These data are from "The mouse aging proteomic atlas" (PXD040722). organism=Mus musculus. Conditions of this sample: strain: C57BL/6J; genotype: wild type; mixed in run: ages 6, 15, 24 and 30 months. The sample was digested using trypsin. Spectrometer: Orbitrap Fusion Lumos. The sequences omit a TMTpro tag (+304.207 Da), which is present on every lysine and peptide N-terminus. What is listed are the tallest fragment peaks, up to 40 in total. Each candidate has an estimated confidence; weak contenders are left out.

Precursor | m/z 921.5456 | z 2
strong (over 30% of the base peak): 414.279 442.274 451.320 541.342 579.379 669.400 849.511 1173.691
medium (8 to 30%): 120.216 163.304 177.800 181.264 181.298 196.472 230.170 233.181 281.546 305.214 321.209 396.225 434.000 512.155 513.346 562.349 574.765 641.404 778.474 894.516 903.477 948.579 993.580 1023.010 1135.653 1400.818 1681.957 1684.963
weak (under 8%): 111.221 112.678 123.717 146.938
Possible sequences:
* HVQPQVAAQQK, high, 99%
PTMs: only the fixed ones
Formula: C69[13C]14H138N20[15N]4O22
Precursor error: -0.1 ppm
Share of listed intensity explained: 72%
Backbone bonds with an ion: 9 of 10
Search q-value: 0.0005
Source protein: Villin-1 (Vil1, Q62468)
Taxon: Mus musculus
Residues the ladder does not order: P4-Q5
Peak assignments: 451.320 y1+, 579.379 y2+, 778.474 y4+, 849.511 y5+, 948.579 y6+, 1173.691 y8+, 1400.818 y10+, 442.274 b1+, 541.342 b2+, 669.400 b3+, 894.516 b5+, 993.580 b6+, 1135.653 b8+, 562.349 y2-NH3+, 414.279 a1+, 513.346 a2+, 641.404 a3+, 396.225 internal PQVA, 305.214 intact tag